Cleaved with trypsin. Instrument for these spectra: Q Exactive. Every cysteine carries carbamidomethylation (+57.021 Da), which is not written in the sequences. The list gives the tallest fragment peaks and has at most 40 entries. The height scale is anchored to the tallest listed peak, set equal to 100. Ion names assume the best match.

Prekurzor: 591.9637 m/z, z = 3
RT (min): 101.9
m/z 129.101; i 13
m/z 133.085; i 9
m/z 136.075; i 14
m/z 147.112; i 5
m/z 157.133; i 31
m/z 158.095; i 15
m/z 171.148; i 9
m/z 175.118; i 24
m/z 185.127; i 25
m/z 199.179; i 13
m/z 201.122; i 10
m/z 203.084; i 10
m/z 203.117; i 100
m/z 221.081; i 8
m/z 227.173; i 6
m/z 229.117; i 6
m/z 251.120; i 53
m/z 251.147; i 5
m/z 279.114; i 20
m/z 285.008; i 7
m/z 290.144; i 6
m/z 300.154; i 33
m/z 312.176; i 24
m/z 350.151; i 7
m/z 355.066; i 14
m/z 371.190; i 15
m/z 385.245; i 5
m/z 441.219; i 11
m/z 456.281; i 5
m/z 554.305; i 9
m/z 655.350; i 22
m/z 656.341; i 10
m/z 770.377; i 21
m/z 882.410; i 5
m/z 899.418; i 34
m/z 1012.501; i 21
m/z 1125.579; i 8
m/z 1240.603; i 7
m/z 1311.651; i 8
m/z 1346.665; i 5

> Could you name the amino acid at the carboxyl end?
Arginine, written R.

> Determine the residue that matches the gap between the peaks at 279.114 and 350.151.
The residue mass of alanine (A) is 71.037, which matches the gap of 71.037.

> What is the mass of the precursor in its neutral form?
The m/z less the proton mass (1.00728), all multiplied by 3, is 1772.869 Da.

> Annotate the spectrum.
int(AL-CO) = 157.133, y1 = 175.118, int(AL) = 185.127, int(LL-CO) = 199.179, int(DL-CO) = 201.122, int(MA) = 203.084, int(LL) = 227.173, int(DL) = 229.117, a2 = 251.120, b2 = 279.114, int(LAD) = 300.154, y2 = 312.176, b3 = 350.151, int(ALAD) = 371.190, y3 = 441.219, y4 = 554.305, y5 = 655.350, y6 = 770.377, y7 = 899.418, y8 = 1012.501, y9 = 1125.579, y10 = 1240.603, y11 = 1311.651

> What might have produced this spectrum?
FMALADLLEDTLEHR
Confidence: near certain

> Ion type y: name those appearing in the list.
y1, y2, y3, y4, y5, y6, y7, y8, y9, y10 and y11.

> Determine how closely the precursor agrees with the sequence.
Calc. m/z 591.9662, error -4.2 ppm.